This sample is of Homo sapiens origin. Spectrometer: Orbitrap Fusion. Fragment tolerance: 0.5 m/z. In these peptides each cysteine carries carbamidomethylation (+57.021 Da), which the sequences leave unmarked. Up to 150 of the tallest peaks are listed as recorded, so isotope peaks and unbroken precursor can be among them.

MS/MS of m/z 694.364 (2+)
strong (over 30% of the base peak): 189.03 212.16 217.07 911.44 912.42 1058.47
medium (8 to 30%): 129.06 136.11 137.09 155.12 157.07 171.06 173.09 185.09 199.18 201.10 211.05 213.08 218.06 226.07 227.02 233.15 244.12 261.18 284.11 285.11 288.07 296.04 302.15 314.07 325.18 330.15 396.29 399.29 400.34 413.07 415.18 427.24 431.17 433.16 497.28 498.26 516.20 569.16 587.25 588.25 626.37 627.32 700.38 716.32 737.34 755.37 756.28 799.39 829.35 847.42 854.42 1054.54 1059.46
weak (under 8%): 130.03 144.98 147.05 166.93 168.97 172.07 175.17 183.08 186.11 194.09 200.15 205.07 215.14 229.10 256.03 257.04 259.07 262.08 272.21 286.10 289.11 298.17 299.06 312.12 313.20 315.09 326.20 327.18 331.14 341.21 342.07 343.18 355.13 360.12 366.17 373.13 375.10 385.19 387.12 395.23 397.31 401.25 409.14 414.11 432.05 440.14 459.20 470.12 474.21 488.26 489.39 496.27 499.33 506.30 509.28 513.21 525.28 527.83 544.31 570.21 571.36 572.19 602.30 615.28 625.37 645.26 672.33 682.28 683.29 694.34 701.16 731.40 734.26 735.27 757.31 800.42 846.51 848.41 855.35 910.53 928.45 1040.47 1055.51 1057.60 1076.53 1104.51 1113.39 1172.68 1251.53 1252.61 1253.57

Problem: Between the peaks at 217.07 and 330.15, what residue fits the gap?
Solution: Gap: 113.08 | Match: leucine or isoleucine (L/I) | Residue mass: 113.08

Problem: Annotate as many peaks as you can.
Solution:
155.12  y1
212.16  y2
325.18  y3
396.29  y4
497.28  y5
626.37  y6
755.37  y7
854.42  y8
911.44  y9
1058.47  y10
217.07  b2
330.15  b3
137.09  y1-H2O
194.09  y2-H2O
737.34  y7-H2O
312.12  b3-H2O
459.20  b4-H2O
516.20  b5-H2O
615.28  b6-H2O
189.03  a2
302.15  a3
506.30  a5
397.31  y4 isotope
756.28  y7 isotope
855.35  y8 isotope
912.42  y9 isotope
1059.46  y10 isotope

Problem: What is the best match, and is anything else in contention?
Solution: TDIFGVEETAIGK(+8.01)
Reliability: 0.99
Competing matches: none